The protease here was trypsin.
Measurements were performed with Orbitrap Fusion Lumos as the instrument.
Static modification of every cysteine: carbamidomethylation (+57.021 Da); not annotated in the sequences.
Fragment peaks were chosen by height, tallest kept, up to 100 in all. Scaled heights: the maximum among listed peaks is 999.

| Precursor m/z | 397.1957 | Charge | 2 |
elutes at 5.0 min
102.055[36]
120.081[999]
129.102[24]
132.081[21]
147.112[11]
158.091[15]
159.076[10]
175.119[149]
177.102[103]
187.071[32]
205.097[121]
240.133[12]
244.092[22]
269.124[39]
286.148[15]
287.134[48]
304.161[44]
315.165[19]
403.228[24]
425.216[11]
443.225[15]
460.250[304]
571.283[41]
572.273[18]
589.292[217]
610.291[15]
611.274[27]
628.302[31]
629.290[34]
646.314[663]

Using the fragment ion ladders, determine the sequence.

The precursor has m/z 397.1957 and charge 2+, which gives a neutral mass of 792.377 Da.

Beginning at water plus a proton (19.018), read the y ions from the C-terminus:
y1 175.119: +156.101 = R
y2 304.161: +129.042 = E
y3 403.228: +99.067 = V
y4 460.250: +57.022 = G
y5 589.292: +129.042 = E
y6 646.314: +57.022 = G
From the last y ion to the whole peptide (MH+): 147.07 = F

This spectrum was matched to FGEGVER, which has a computed mass of 792.377 Da.

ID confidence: 0.99
Peak identities: 120.081 = imm(F), 646.314 = y6, 460.250 = y4, 589.292 = y5, 175.119 = y1, 205.097 = b2, 177.102 = a2, 287.134 = y2-NH3, 304.161 = y2, 571.283 = y5-H2O, 102.055 = imm(E), 629.290 = y6-NH3, 187.071 = int. GE, 628.302 = y6-H2O, 403.228 = y3, 244.092 = int. GEG, 286.148 = y2-H2O, 158.091 = y1-NH3, 443.225 = y4-NH3, 159.076 = int. GE-CO